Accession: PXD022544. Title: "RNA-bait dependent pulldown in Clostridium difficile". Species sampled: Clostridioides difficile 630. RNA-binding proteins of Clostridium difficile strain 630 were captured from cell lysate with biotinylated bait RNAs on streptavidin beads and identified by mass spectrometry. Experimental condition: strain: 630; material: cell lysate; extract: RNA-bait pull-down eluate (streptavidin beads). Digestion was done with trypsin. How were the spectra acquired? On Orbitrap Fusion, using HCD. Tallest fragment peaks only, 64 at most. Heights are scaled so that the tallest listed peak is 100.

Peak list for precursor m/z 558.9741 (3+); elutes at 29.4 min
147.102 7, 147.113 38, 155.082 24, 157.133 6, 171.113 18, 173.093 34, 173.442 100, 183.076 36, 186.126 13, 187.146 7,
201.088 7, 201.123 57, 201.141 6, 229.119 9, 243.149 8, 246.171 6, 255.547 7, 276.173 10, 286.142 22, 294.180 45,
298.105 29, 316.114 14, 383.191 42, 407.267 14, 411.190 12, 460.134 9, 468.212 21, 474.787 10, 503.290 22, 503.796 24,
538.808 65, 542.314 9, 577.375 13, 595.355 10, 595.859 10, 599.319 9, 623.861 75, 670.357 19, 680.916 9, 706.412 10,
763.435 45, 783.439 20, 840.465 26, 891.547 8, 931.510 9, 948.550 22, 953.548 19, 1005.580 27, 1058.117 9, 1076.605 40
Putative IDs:
#1 EADIGIAGGKGEGLLFK, confident
Mods: none | Elemental formula: C75H123N19O24 | Theoretical neutral mass: 1673.8988 Da | Share of listed intensity explained: 69% | Backbone bonds with an ion: 14 of 16 | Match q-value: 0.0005 | Protein's organism: Clostridioides difficile | Residues whose order the peaks leave open: E1-A2, G13-L14
Identified fragments: {"147.113": "y1+", "171.113": "int IG", "173.093": "a2+", "183.076": "b2-H2O+", "186.126": "int GK", "201.088": "b2+", "201.123": "int DI-CO", "229.119": "int DI", "276.173": "y2-H2O+", "286.142": "int DIG", "294.180": "y2+", "298.105": "b3-H2O+", "316.114": "b3+", "407.267": "y3+", "411.190": "b4-H2O+", "468.212": "b5-H2O+", "474.787": "y9++", "503.290": "y10++", "503.796": "y10++ 13C", "538.808": "y11++", "577.375": "y5+", "595.355": "y12++", "595.859": "y12++ 13C", "623.861": "y13++", "706.412": "y6+", "763.435": "y7+", "891.547": "y8+", "931.510": "y9-NH3+", "948.550": "y9+", "1005.580": "y10+", "1076.605": "y11+"}